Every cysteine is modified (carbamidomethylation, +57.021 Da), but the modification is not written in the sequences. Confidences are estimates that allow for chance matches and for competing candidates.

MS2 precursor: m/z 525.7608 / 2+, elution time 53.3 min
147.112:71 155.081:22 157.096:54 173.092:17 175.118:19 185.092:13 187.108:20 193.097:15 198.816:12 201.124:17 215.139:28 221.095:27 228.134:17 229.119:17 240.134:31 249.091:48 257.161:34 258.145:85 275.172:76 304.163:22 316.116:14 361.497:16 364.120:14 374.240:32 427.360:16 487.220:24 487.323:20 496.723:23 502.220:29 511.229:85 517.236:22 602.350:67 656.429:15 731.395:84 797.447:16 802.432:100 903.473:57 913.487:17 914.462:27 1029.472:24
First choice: M(ox)TAEDLVQK
Confidence: 0.99
Modified residues: oxidation on M1 | Molecular formula: C43H75N11O17S | Monoisotopic mass: 1049.5063 Da | Matched intensity: 61% | Bond coverage: 8 of 8 | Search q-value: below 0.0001 | Precursor neutral mass: 1049.507 Da | Order not shown by the fragments: none
Fragment assignments: y(1) = 147.11, TA-H2O internal = 155.08, TA internal = 173.09, b(2)-CH4SO = 185.09, DL-CO internal = 201.12, a(2) = 221.10, VQ internal = 228.13, DL internal = 229.12, b(2) = 249.09, y(2)-H2O = 257.16, y(2)-NH3 = 258.15, y(2) = 275.17, AED internal = 316.12, y(3) = 374.24, y(4) = 487.32, y(5) = 602.35, y(6) = 731.40, y(7) = 802.43, y(8) = 903.47

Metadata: Recorded for this sample: organism: Bdellovibrio bacteriovorus; material: cells; extract: whole cell extract; method: Q Exactive, HCD, 120 min gradient. Enzyme used for proteolysis: trypsin. The technique used to fragment the peptides was HCD.